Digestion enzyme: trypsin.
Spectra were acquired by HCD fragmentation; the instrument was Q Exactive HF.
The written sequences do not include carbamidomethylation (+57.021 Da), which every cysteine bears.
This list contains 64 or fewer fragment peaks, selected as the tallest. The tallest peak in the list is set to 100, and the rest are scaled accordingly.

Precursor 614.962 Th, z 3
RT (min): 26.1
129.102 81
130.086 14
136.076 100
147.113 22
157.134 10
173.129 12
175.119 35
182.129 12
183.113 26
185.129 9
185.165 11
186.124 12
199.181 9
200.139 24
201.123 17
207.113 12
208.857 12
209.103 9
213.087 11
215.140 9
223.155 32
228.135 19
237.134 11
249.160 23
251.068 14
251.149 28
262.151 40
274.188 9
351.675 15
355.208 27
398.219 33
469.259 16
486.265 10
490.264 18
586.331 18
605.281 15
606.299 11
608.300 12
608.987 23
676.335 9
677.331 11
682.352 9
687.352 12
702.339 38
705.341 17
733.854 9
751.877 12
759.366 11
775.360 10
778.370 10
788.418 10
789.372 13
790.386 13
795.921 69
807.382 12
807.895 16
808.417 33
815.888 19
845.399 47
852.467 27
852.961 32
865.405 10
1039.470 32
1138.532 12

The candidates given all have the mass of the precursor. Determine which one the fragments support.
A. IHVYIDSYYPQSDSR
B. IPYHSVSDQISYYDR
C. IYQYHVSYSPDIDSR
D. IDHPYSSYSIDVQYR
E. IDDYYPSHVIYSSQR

C

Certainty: 99%
Ions assigned:
136.08 → Y immonium
175.12 → y1+
249.16 → a2+
262.15 → y2+
351.68 → y6++
490.26 → y4+
605.28 → y5+
702.34 → y6+
705.34 → b5+
733.85 → b12++
775.36 → y13-NH3++
789.37 → y7+
865.41 → y14++
1039.47 → y9+
1138.53 → y10+